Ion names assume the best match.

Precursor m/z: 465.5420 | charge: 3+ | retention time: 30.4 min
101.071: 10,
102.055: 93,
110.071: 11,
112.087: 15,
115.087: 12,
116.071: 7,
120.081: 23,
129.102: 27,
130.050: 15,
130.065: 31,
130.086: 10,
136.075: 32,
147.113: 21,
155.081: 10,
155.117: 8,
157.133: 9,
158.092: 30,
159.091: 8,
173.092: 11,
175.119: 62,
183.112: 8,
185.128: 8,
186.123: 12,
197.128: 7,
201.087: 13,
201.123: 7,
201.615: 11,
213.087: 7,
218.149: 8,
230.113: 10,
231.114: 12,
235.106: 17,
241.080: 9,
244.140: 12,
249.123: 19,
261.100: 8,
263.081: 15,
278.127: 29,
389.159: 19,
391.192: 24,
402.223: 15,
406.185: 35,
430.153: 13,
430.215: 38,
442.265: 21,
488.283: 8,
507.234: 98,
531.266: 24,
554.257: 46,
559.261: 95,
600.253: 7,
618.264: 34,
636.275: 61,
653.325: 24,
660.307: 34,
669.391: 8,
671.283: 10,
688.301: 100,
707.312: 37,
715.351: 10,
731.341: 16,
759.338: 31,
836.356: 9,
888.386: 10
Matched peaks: y1 = 175.119, y2 = 278.127, y3 = 406.185, y4 = 507.234, y5 = 636.275, y6 = 707.312, y7 = 836.356, b2 = 244.140, b3 = 430.215, b4 = 559.261, b5 = 688.301, b6 = 759.338, b7 = 888.386, y1-17 = 158.092, y2-17 = 261.100, y3-17 = 389.159, y5-18 = 618.264, b5-17 = 671.283, a3 = 402.223, a4 = 531.266, a5 = 660.307, a6 = 731.341, int(EA-28) = 173.092, int(EA) = 201.087, int(TQ) = 230.113, Imm-Q = 101.071, Imm-E = 102.055, Imm-R-17 = 112.087, Imm-W = 159.091
Proposed sequence: RSWEEAETQCR
Assignment confidence: firm, 99%
Modified residues: none
Elemental formula: C56H87N19O21S
Precursor error: -0.2 ppm
Intensity explained: 65%
Protein match: Brevican core protein (BCAN, Q96GW7)
Residues: 707-717
Species: Homo sapiens
Precursor neutral mass: 1393.604 Da
Order not fixed by the main ion series: R1-S2

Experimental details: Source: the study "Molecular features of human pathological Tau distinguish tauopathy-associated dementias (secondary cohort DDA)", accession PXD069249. Species of origin: Homo sapiens. Pathological Tau was isolated from post-mortem brain tissue of people with different tauopathies to find disease-specific molecular features. This subset compares progressive supranuclear palsy, corticobasal degeneration and Pick's disease in one brain region (Brodmann area 39). Sample conditions: material: brain tissue, Brodmann area 39; extract: sarkosyl-insoluble fraction; clinical group: progressive supranuclear palsy. The sample was digested using trypsin. Fragmentation by HCD; spectra measured on Q Exactive HF.